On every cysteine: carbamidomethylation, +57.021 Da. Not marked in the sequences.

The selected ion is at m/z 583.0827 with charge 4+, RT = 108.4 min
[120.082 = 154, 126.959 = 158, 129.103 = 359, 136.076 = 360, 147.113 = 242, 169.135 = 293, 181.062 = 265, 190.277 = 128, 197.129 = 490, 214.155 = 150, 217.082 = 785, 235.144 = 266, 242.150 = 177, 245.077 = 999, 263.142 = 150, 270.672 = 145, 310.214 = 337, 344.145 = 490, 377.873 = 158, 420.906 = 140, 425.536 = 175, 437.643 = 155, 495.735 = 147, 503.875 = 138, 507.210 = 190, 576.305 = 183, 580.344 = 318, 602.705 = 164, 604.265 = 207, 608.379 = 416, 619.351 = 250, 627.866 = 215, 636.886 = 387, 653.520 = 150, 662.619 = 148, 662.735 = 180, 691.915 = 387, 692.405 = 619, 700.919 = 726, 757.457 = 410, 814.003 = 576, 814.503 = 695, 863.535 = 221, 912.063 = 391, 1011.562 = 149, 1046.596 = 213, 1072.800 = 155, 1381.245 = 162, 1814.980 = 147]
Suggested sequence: DEVYPVLLQLLDDGRKSIKK
ID confidence: 99%
Mods: none
Theoretical neutral mass: 2328.3053 Da
Mass error: -1.5 ppm
Bonds covered: 11 of 19
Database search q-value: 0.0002
Source protein: Conserved oligomeric Golgi complex subunit 5 (LOC113493798, A0A7E5VH32)
Species: Trichoplusia ni
Matched peaks: 147.113 = y1 +K | 1046.596 = y9 | 580.344 = y10^2+ +L | 636.886 = y11^2+ +L | 700.919 = y12^2+ +Q | 757.457 = y13^2+ +L | 814.003 = y14^2+ +L | 863.535 = y15^2+ +V | 912.063 = y16^2+ +P | 608.379 = y16^3+ | 662.735 = y17^3+ +Y | 245.077 = b2 +DE | 344.145 = b3 +V | 507.210 = b4 +Y | 604.265 = b5 +P | 129.103 = y1-H2O | 691.915 = y12-H2O^2+ | 692.405 = y12-NH3^2+ | 217.082 = a2 | 169.135 = int PV-CO | 197.129 = int PV | 214.155 = int LQ-CO | 242.150 = int LQ | 310.214 = int PVL | 136.076 = immonium Y | 814.503 = y14^2+ isotope

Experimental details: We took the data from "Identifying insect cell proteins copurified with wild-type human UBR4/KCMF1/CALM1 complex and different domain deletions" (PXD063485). Source species: Trichoplusia ni. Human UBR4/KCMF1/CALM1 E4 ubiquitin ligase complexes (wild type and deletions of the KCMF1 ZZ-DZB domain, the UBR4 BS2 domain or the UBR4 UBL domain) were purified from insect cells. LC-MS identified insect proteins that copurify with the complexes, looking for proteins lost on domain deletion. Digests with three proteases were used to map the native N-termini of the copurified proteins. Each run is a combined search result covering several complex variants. Experimental condition: strain: High Five cells; material: purified recombinant human UBR4/KCMF1/CALM1 complex with copurified insect proteins; extract: HisTrap affinity and size-exclusion purification. Digestion protease: Asp-N. Acquisition details: instrument Orbitrap Exploris 480, fragmentation HCD.